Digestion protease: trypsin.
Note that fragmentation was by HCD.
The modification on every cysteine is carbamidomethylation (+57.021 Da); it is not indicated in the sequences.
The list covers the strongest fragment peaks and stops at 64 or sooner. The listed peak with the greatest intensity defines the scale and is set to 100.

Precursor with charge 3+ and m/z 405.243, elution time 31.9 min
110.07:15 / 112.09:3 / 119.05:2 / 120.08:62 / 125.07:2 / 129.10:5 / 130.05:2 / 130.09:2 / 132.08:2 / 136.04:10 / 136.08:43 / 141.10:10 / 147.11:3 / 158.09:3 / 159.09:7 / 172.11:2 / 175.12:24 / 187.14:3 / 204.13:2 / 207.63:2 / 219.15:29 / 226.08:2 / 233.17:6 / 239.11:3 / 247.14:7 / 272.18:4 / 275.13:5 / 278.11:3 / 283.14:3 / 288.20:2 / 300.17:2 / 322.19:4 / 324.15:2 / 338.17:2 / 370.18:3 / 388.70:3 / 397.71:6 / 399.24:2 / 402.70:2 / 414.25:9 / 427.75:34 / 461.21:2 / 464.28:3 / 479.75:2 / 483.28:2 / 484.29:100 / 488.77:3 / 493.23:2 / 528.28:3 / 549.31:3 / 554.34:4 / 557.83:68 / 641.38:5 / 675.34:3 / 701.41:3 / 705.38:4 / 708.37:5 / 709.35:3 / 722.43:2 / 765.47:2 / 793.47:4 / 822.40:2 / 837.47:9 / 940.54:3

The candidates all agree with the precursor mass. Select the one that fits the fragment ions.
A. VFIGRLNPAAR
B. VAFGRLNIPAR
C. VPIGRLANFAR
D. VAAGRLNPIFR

A
b and y ion matches: 10 for A, 3 for B, 2 for C and 3 for D.

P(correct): 0.99
Identified fragments: 484.29 (y9 2+), 557.83 (y10 2+), 120.08 (immonium F), 427.75 (y8 2+), 219.15 (a2), 175.12 (y1), 837.47 (y8-NH3), 414.25 (y4), 247.14 (b2), 641.38 (y6), 158.09 (y1-NH3), 549.31 (y10-NH3 2+), 528.28 (y5), 283.14 (NPA internal), 112.09 (immonium R-NH3), 300.17 (y3-NH3), 399.24 (y7 2+), 207.63 (y4 2+)